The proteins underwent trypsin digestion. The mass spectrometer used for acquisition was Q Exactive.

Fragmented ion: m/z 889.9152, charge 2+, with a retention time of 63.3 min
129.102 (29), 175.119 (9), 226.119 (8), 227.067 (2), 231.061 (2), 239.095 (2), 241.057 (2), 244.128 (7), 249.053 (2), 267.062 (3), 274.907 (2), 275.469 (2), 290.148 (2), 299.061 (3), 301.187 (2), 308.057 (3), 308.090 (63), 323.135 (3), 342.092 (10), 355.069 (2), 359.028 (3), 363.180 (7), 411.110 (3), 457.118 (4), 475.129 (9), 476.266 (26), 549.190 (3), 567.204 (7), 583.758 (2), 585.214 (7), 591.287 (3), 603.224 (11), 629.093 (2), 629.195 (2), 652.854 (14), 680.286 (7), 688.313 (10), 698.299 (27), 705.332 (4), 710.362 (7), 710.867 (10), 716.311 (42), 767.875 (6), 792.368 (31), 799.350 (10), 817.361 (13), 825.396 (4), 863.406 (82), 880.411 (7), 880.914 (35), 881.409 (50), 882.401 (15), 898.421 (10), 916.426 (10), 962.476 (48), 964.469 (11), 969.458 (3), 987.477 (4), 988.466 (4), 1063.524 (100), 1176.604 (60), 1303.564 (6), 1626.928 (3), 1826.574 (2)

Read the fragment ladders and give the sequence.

In neutral form, the 2+ precursor at m/z 889.9152 has a mass of 1777.816 Da.

The y ions, taken from the C-terminus, build up from water plus a proton (19.018):
y1 175.119: +156.101 = R
y3 363.180: +188.061 = a gap, perhaps G + M, or S + T
y4 476.266: +113.086 = L/I
y5 591.287: +115.021 = D
y6 705.332: +114.045 = N
y7 792.368: +87.036 = S
y8 863.406: +71.038 = A
y9 962.476: +99.070 = V
y10 1063.524: +101.048 = T
y11 1176.604: +113.080 = L/I
Taking the last y ion from MH+ leaves 602.22 = a gap that this step does not resolve

b ions read from the N-terminal end; the starting point is a proton (1.007):
b? 475.129: +474.122 = a gap that this step does not resolve
b? 603.224: +128.095 = K
b? 716.311: +113.087 = L/I
b? 817.361: +101.050 = T
b? 916.426: +99.065 = V
b? 987.477: +71.051 = A
b? 1303.564: +316.087 = a gap that this step does not resolve

Reading, N- to C-terminus: <gap 474.122>KLTVASNDL<gap 188.061>R (unresolved stretches are given as masses). L = Leu or Ile.

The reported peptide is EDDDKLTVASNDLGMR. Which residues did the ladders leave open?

474.122 Da is EDDD, whose residues add up to 474.123.
188.061 Da is GM, whose residues add up to 188.062.
Its calculated mass is 1777.815 Da, and the precursor gives 1777.816.

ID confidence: 0.99
Ions assigned: y10 at 1063.524 | y8 at 863.406 | y11 at 1176.604 | prec-NH3^2+ at 881.409 | y9 at 962.476 | b6 at 716.311 | prec-H2O^2+ at 880.914 | y7 at 792.368 | b6-H2O at 698.299 | y4 at 476.266 | y12^2+ at 652.854 | b7 at 817.361 | b5 at 603.224 | b7-H2O at 799.350 | b3-H2O at 342.092 | y6-NH3 at 688.313 | b8-H2O at 898.421 | b8 at 916.426 | y13^2+ M+1 at 710.867 | b4 at 475.129 | y1 at 175.119 | y13^2+ at 710.362 | y3 at 363.180 | internal DK at 244.128 | b5-H2O at 585.214 | b12 at 1303.564 | y14^2+ at 767.875 | b4-H2O at 457.118 | y15^2+ at 825.396 | y6 at 705.332 | b9 at 987.477 | y5 at 591.287 | b9-H2O at 969.458 | b2-H2O at 227.067 | internal DD at 231.061